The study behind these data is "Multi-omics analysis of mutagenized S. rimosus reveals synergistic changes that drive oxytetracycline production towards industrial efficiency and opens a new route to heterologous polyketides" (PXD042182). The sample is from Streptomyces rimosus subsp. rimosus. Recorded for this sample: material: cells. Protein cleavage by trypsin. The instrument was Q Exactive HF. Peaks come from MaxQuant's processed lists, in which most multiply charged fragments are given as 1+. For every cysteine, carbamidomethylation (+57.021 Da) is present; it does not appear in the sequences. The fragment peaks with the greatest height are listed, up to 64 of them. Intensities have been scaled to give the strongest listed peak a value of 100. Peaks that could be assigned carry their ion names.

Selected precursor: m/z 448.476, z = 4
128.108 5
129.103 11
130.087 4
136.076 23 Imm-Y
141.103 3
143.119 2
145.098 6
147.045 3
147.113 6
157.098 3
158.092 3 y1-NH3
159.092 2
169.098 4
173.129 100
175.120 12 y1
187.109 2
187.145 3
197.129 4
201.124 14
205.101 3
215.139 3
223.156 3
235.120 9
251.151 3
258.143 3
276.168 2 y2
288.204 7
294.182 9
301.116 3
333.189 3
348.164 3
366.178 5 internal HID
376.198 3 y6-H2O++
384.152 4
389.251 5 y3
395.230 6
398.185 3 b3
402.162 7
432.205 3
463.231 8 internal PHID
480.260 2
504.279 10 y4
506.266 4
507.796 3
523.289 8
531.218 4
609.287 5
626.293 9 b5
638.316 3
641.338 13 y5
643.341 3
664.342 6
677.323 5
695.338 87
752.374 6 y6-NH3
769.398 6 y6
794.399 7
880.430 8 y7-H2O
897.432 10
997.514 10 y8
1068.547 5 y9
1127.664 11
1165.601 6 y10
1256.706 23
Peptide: YPHIDPAVEQHDLTR (0.99)
PTMs: none
Molecular formula: C79H119N23O25
Bond coverage: 10 of 14
Order not shown by the fragments: Y1-H3, I4-D5, V8-E9